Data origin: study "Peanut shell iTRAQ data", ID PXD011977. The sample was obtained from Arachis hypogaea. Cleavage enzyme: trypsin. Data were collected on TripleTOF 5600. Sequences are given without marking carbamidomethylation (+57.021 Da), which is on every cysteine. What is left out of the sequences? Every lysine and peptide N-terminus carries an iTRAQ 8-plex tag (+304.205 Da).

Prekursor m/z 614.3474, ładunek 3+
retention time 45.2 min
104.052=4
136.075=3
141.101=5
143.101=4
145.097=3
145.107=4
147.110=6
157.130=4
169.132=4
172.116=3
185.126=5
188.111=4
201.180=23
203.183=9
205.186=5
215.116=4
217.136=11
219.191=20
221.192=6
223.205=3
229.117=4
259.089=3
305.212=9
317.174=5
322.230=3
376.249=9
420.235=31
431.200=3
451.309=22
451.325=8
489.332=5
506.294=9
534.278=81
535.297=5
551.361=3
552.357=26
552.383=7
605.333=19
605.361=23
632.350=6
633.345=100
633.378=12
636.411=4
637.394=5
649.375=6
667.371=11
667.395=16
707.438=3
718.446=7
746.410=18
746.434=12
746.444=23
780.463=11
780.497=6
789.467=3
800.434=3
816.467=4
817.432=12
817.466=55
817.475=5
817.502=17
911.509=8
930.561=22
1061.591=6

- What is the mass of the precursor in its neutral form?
  Neutral mass = 3 × (m/z − 1.00728) = 1840.020 Da.

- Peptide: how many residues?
  11 amino acid residues.

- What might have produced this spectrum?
  DNVIAIMLDTK (confidence 0.99)

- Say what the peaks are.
  b3 (633.345); b2 (534.278); b1 (420.235); y2 (552.357); a3 (605.361); b6 (930.561); y3 (667.395); b4 (746.434); y4 (780.463); whole tag (305.212); a2 (506.294); y1 (451.325); y5 (911.509); y3-H2O (649.375); b7 (1061.591); b5 (817.475); int IA (185.126); int LD (229.117); immonium M (104.052); a5 (789.467); b5-NH3 (800.434)

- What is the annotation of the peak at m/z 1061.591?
  Peak m/z 1061.591 -> b7: the first 7 residues (DNVIAIM), charge 1+.